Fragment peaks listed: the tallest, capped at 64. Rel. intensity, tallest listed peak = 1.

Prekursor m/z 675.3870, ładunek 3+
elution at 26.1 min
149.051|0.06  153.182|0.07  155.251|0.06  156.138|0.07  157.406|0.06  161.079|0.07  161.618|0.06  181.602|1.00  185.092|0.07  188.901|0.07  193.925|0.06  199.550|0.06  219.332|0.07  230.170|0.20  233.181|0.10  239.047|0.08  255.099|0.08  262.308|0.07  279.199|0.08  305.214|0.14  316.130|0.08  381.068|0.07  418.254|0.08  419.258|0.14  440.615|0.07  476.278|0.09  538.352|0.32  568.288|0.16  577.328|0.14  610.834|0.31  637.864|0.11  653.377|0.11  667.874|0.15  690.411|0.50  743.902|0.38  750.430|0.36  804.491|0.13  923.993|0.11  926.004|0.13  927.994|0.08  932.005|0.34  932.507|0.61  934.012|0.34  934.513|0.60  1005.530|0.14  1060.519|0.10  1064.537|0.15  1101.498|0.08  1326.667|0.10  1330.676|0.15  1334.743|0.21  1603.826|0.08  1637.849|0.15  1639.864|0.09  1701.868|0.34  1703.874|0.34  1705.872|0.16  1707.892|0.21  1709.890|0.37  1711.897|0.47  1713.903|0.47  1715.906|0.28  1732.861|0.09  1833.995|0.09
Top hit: [+304.2071]-NGTLPW[+31.9898]LRPDSK[+304.2071] [fairly high, 85%]
Molecular formula: C78[13C]14H148N20[15N]4O26
Calculated mass: 2023.1348 Da
Precursor mass error: +2.2 ppm
Explained intensity: 26%
Bonds covered: 8 of 11
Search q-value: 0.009
Measured neutral mass: 2023.139 Da
Explained peaks: tag ion 305.214; b1 419.258; b2 476.278; y2 538.352; b3 577.328; y7-17^2 610.834; b8^2 637.864; y3 653.377; y8^2 667.874; b4 690.411; b10^2 743.902; y4 750.430; b6 1005.530; y8 1334.743

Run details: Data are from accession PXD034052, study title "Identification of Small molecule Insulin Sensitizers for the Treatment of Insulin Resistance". The specimen is from Mus musculus. Experimental condition: multiplex: pooled TMTpro-16plex channels of mixed experimental conditions. Protease used: trypsin. Data were collected with HCD fragmentation on Orbitrap Eclipse.